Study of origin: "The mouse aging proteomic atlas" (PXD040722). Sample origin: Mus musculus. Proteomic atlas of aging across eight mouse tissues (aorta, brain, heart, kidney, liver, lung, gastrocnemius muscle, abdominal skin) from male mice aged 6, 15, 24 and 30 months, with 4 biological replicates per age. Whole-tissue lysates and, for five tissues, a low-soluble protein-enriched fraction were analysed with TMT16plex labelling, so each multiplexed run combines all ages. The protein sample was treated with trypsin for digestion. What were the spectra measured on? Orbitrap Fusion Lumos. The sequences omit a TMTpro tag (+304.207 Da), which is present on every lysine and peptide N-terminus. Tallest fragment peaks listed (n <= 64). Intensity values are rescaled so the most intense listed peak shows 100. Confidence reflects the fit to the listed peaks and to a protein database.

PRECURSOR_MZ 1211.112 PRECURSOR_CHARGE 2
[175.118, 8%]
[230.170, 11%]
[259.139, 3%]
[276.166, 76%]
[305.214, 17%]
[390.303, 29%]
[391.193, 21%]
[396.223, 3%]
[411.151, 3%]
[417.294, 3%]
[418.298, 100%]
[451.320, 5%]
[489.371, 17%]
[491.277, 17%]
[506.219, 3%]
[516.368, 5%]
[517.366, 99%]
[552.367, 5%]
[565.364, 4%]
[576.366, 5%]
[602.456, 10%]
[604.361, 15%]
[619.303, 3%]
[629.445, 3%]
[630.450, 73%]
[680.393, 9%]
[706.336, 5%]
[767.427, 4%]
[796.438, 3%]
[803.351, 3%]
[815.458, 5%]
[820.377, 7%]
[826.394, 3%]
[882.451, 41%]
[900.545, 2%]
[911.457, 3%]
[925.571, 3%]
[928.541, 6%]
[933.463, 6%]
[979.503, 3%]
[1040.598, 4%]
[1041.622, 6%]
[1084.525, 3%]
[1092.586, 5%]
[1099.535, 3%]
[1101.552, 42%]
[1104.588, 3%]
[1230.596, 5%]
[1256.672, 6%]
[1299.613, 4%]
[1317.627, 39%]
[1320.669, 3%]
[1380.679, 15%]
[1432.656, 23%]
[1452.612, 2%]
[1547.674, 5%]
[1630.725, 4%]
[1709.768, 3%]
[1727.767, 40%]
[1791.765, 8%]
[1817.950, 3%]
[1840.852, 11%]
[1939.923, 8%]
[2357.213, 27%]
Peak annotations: 418.298 is b1, 517.366 is b2, 276.166 is y2, 630.450 is b3, 1101.552 is y10, 1727.767 is y16-64, 1317.627 is y12, 390.303 is a1, 1432.656 is y13, 391.193 is y3, 489.371 is a2, 305.214 is whole tag, 1840.852 is y17-64, 602.456 is a3, 1939.923 is y18-64, 175.118 is y1, 1791.765 is y16, 820.377 is y7, 933.463 is y8, 1256.672 is b9-64, 706.336 is y6, 1230.596 is y11, 1547.674 is y14, 1630.725 is y15-64, 1299.613 is y12-18, 1040.598 is b7-64, 619.303 is y5, 259.139 is y2-17, 1084.525 is y10-17, 1320.669 is b9, 925.571 is b6-64, 803.351 is y7-17, 506.219 is y4, 396.223 is int PALN, 1104.588 is b7
Peptide: LVLPM[Oxidation]DDSEPALNSLDDTR - 99%
Modifications: oxidation on M5
Elemental formula: C96[13C]7H170N24[15N]2O38S
Theoretical neutral mass: 2420.2066 Da
Explained intensity: 76%
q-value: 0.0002
From protein: Sodium/hydrogen exchanger 6 (Slc9a6, A1L3P4)
Protein's organism: Mus musculus
Residues whose order the peaks leave open: P4-M5, P10-A11